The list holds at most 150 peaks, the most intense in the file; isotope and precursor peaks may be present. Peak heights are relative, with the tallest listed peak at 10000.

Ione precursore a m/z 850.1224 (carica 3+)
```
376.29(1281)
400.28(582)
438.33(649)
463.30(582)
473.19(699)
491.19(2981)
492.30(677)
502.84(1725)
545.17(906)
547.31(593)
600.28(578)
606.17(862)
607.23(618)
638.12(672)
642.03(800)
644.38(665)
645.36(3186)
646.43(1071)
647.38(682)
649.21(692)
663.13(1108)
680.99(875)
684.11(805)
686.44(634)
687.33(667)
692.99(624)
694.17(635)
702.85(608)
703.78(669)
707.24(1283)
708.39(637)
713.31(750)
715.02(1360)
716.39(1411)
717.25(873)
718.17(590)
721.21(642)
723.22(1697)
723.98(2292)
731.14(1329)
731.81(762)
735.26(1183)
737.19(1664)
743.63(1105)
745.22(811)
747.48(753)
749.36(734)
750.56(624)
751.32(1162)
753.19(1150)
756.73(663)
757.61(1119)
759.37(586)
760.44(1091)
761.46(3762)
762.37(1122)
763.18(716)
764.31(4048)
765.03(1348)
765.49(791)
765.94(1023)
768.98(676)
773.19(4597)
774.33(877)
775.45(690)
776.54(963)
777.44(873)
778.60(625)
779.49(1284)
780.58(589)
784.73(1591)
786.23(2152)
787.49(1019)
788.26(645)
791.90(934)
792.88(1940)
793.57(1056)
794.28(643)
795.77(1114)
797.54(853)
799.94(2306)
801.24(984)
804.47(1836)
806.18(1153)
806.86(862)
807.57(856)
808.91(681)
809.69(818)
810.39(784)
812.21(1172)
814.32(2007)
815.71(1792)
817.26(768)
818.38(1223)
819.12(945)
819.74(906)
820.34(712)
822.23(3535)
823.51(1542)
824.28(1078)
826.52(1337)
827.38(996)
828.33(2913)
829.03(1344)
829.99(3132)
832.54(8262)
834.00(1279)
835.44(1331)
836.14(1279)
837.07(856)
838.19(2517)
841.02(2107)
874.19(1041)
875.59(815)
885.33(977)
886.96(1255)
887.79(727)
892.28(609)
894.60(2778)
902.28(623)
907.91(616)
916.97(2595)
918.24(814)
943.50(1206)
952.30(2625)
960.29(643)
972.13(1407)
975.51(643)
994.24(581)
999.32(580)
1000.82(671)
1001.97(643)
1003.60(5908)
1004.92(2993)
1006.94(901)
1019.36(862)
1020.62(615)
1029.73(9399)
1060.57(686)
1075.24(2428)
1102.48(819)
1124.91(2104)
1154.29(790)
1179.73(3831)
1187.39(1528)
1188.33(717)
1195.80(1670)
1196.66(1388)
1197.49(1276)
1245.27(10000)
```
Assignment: [TMT6plex]-AVFVDLEP[Oxidation]TVIDEIRNGPYR
Match probability: 70%
Could also be: something unlisted [30%]
Measured neutral mass: 2547.345 Da
Peaks accounted for:
606.17  y5
875.59  y7
838.19  y14++
952.30  y16++
1075.24  y18++
1124.91  y19++
400.28  b2
547.31  b3
761.46  b5
1003.60  b7
773.19  b12++
972.13  b15++

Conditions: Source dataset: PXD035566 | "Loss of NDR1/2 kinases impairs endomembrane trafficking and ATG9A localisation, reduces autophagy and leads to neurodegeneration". The sample was obtained from Mus musculus. Sample details: strain: C57BL/6J background; material: hippocampus; time: postnatal day 20; extract: total proteome (phospho-enrichment flow-through), high-pH reversed-phase fraction; tmt mix: 5 control and 5 Ndr1/2 double knockout hippocampi; fraction: high-pH fraction 4. Digestion was done with trypsin. Run on Orbitrap Eclipse, fragmented with CID. Fragment tolerance: 0.5 m/z.